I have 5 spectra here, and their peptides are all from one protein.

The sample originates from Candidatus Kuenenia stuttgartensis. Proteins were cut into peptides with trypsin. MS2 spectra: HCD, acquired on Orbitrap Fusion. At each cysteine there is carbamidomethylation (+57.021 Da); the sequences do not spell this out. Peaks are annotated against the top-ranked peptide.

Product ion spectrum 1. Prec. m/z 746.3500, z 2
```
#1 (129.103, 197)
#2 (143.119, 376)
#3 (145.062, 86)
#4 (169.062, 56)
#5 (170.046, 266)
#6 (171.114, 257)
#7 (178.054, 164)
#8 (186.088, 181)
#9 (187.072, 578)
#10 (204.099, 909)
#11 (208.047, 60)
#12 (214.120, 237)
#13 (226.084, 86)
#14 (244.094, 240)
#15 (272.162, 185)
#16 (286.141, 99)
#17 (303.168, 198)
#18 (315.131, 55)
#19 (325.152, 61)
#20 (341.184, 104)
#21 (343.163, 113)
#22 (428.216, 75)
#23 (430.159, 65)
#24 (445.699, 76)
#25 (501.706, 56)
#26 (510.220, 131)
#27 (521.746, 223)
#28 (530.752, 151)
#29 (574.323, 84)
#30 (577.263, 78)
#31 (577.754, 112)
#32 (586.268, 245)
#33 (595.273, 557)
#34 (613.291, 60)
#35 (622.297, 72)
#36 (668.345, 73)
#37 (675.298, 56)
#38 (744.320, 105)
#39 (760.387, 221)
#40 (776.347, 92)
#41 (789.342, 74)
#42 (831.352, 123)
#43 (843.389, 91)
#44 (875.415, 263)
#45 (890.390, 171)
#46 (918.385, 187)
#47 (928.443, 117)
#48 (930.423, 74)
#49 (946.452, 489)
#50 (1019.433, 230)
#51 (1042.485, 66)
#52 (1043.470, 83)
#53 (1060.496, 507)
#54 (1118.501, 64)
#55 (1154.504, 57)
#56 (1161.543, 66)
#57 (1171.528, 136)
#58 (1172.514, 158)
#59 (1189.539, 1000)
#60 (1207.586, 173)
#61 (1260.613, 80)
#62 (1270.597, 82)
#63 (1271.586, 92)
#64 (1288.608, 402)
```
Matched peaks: 204.099 y2 +NA, 303.168 y3 +V, 918.385 y9, 171.114 b2 +GL, 272.162 b3 +T, 574.323 b6 +SSK, 760.387 b8 +GE, 875.415 b9 +D, 946.452 b10 +A, 1060.496 b11 +N, 530.752 b11(2+), 1189.539 b12 +E, 595.273 b12(2+), 1288.608 b13 +V, 186.088 y2-H2O, 187.072 y2-NH3, 286.141 y3-NH3, 341.184 b4-H2O, 428.216 b5-H2O, 928.443 b10-H2O, 1042.485 b11-H2O, 1043.470 b11-NH3, 521.746 b11-H2O(2+), 1171.528 b12-H2O, 1172.514 b12-NH3, 586.268 b12-H2O(2+), 1270.597 b13-H2O, 1271.586 b13-NH3, 143.119 a2, 1161.543 a12, 1260.613 a13, 214.120 VN internal, 226.084 NE-H2O internal, 244.094 NE internal, 315.131 ANE internal, 325.152 NEV-H2O internal, 343.163 NEV internal, 430.159 EDAN internal
Peptide matches:
#1 GLTSSKGEDANEVNA (prob. 99%)

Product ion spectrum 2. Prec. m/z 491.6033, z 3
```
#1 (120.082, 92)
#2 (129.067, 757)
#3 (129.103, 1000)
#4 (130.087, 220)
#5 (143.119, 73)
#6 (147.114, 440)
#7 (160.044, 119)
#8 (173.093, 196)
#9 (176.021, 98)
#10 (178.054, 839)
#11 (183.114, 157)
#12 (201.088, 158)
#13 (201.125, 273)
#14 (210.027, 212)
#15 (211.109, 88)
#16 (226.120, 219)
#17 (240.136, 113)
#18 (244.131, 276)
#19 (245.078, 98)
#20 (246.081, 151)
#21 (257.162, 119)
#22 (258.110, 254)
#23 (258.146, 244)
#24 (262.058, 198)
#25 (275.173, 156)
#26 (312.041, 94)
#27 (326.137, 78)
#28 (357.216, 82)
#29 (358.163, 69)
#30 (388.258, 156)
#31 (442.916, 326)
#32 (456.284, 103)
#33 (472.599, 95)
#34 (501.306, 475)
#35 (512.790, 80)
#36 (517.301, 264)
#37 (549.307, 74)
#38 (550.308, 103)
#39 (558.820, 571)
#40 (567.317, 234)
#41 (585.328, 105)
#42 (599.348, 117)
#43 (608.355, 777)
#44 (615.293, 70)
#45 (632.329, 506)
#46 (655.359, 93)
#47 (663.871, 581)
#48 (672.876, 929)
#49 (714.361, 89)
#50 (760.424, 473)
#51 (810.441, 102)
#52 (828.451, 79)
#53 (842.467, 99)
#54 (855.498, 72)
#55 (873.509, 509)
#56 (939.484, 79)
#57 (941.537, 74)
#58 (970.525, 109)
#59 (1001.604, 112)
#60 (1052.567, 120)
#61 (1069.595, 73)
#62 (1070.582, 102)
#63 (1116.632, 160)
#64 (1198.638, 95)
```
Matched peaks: 147.114 y1 +K, 275.173 y2 +Q, 388.258 y3 +L, 517.301 y4 +E, 632.329 y5 +D, 760.424 y6 +K, 873.509 y7 +L, 1001.604 y8 +K, 501.306 y8(2+), 1116.632 y9 +D, 558.820 y9(2+), 608.355 y10(2+) +V, 672.876 y11(2+) +E, 472.599 y12(3+) +A, 129.067 b2 +GA, 258.110 b3 +E, 1198.638 b11, 129.103 y1-H2O, 130.087 y1-NH3, 257.162 y2-H2O, 258.146 y2-NH3, 855.498 y7-H2O, 550.308 y9-NH3(2+), 599.348 y10-H2O(2+), 663.871 y11-H2O(2+), 939.484 b9-NH3, 173.093 AE-CO internal, 201.088 AE internal, 244.131 DK internal, 245.078 DE internal, 357.216 DKL internal, 358.163 DEL internal, 456.284 VDKL internal
Peptide matches:
#1 GAEVDKLKDELQK (prob. 99%)

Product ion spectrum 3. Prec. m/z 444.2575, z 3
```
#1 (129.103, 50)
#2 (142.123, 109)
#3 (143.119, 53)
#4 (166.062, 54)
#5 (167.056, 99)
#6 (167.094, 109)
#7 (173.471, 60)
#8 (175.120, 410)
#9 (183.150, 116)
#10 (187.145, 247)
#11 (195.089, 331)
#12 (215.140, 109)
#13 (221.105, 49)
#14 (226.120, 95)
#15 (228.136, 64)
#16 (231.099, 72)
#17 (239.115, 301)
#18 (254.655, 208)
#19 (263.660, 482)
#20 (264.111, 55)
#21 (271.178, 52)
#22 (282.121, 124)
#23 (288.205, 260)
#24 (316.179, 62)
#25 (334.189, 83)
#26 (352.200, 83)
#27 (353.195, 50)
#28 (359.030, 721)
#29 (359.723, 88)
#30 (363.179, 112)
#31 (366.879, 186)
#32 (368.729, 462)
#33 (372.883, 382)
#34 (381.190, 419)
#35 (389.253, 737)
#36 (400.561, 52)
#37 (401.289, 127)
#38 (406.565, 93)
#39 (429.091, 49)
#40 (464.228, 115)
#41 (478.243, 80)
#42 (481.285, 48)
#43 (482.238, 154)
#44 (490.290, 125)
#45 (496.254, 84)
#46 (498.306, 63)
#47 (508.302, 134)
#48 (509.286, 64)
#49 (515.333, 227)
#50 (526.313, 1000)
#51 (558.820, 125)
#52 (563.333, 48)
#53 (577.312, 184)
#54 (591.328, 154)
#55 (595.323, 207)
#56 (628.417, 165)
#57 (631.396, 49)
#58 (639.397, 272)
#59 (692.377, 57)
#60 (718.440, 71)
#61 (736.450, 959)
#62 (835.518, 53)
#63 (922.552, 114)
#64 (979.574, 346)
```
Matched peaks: 175.120 y1 +R, 288.205 y2 +L, 389.253 y3 +T, 526.313 y4 +H, 263.660 y4(2+), 639.397 y5 +L, 736.450 y6 +P, 368.729 y6(2+), 835.518 y7 +V, 922.552 y8 +S, 979.574 y9 +G, 490.290 y9(2+), 558.820 y10(2+) +H, 372.883 y10(3+), 406.565 y11(3+) +T, 215.140 b2 +IT, 352.200 b3 +H, 496.254 b5 +GS, 595.323 b6 +V, 692.377 b7 +P, 271.178 y2-NH3, 508.302 y4-H2O, 509.286 y4-NH3, 254.655 y4-H2O(2+), 718.440 y6-H2O, 359.723 y6-H2O(2+), 481.285 y9-H2O(2+), 334.189 b3-H2O, 478.243 b5-H2O, 577.312 b6-H2O, 187.145 a2, 167.094 HG-CO internal, 195.089 HG internal, 221.105 TH-H2O internal, 239.115 TH internal, 264.111 HGS-H2O internal, 282.121 HGS internal, 381.190 HGSV internal
Peptide matches:
#1 ITHGSVPLHTLR (prob. 99%)

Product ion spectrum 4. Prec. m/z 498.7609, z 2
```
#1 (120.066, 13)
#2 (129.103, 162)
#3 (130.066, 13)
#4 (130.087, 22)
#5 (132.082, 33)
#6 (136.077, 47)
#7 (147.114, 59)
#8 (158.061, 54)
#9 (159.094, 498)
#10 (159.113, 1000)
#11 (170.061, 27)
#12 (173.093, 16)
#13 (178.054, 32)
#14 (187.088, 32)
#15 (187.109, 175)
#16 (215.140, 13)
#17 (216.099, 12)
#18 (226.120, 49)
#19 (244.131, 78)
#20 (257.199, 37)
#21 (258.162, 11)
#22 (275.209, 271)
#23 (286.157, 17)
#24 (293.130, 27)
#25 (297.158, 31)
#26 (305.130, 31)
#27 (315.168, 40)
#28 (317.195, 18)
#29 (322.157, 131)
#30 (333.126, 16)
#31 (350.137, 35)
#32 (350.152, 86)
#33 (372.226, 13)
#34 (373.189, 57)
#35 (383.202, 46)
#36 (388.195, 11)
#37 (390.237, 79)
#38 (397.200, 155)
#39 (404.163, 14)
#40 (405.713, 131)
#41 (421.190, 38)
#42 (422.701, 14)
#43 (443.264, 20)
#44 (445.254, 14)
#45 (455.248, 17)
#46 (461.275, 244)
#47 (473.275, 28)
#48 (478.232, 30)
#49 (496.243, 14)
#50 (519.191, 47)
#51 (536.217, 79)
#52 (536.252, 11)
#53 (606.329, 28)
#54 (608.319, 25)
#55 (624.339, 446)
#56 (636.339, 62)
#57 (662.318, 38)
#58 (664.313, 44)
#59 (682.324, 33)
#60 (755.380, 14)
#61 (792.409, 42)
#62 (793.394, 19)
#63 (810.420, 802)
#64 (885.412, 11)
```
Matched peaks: 147.114 y1 +K, 275.209 y2 +K, 390.237 y3 +D, 461.275 y4 +A, 624.339 y5 +Y, 810.420 y6 +W, 405.713 y6(2+), 455.248 y7(2+) +V, 187.109 b2 +SV, 373.189 b3 +W, 536.252 b4 +Y, 129.103 y1-H2O, 130.087 y1-NH3, 257.199 y2-H2O, 372.226 y3-H2O, 443.264 y4-H2O, 606.329 y5-H2O, 792.409 y6-H2O, 793.394 y6-NH3, 397.200 y6-NH3(2+), 159.113 a2, 244.131 DK internal, 258.162 VW-CO internal, 286.157 VW internal, 315.168 ADK internal, 322.157 WY-CO internal, 350.137 YAD internal, 350.152 WY internal, 421.190 WYA internal, 478.232 YADK internal, 536.217 WYAD internal, 136.077 Y immonium, 159.094 W immonium
Peptide matches:
#1 SVWYADKK (prob. 99%)

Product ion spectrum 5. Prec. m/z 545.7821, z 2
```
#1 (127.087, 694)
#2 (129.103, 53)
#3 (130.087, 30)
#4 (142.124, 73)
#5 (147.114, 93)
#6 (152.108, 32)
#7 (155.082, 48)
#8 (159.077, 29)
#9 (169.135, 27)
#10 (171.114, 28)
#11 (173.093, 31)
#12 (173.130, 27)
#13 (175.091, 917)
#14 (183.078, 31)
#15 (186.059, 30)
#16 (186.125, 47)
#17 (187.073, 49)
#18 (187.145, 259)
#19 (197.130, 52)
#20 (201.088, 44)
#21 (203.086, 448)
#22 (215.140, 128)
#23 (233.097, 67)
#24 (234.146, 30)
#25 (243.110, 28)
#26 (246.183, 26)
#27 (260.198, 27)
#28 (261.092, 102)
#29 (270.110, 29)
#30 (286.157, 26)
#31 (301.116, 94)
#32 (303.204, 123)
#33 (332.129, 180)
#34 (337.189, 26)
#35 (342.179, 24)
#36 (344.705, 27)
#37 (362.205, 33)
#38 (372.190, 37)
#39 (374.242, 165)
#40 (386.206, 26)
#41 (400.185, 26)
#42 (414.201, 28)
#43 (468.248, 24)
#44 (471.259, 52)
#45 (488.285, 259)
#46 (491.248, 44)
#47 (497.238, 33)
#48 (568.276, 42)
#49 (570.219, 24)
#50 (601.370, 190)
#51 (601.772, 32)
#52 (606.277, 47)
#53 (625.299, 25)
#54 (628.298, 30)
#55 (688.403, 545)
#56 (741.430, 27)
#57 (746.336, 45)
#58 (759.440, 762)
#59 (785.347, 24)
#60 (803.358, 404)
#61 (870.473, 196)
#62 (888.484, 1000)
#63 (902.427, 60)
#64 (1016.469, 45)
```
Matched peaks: 147.114 y1 +K, 246.183 y2 +V, 303.204 y3 +G, 374.242 y4 +A, 488.285 y5 +N, 601.370 y6 +L, 688.403 y7 +S, 344.705 y7(2+), 759.440 y8 +A, 888.484 y9 +E, 203.086 b2 +AM, 332.129 b3 +E, 129.103 y1-H2O, 130.087 y1-NH3, 471.259 y5-NH3, 741.430 y8-H2O, 870.473 y9-H2O, 175.091 a2, 159.077 AS internal, 173.093 EA-CO internal, 183.078 EA-H2O internal, 201.088 EA internal, 233.097 ME-CO internal, 243.110 NAG internal, 261.092 ME internal, 342.179 NAGV internal, 386.206 ASLN internal
Peptide matches:
#1 AMEASLNAGVK (prob. 99%)

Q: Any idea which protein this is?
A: Small ribosomal subunit protein uS3 (rpsC, Q1Q151, Kuenenia stuttgartiensis).

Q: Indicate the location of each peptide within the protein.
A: SVWYADKK (20-27), GAEVDKLKDELQK (81-93), AMEASLNAGVK (137-147), ITHGSVPLHTLR (168-179), GLTSSKGEDANEVNA (205-219).

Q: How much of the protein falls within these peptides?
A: A total of 59 of 219 residues (27%).